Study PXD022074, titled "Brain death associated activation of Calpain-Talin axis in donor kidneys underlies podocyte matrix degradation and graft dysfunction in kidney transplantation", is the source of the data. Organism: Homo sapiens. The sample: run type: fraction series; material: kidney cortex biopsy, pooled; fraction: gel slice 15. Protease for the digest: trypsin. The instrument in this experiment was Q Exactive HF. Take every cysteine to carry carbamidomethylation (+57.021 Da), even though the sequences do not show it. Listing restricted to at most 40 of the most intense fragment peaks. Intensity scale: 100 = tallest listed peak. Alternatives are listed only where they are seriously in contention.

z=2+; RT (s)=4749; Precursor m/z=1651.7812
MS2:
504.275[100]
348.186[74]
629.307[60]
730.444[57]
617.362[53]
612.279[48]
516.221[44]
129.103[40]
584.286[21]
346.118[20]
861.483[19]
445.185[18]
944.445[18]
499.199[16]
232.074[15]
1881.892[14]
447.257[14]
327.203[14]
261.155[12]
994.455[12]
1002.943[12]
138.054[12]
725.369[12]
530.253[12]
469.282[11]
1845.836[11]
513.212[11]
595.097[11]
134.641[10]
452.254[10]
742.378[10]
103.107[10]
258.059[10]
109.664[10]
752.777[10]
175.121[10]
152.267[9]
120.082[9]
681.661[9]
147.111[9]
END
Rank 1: IACANVLSDLYAMGVTECDNMLMLLGVSNK, high, 90%
Mods: only the fixed ones | Bond coverage: 11 of 29 | From protein: Selenide, water dikinase 1 (SEPHS1, P49903) | Protein positions: 102-131 | Organism: Homo sapiens | Neutral mass: 3301.548 Da | Order taken from the database: I1-V6, S8-D9, L10-L22
Ion assignments:
y1 147.111
y2 261.155
y3 348.186
y4 447.257
y5 504.275
y6 617.362
y7 730.444
y8 861.483
b6 629.307
b7 742.378
b9 944.445
y1-H2O 129.103
b5-NH3 513.212
b6-NH3 612.279
b7-NH3 725.369
AC internal 232.074
NVL internal 327.203
CAN internal 346.118
CANV internal 445.185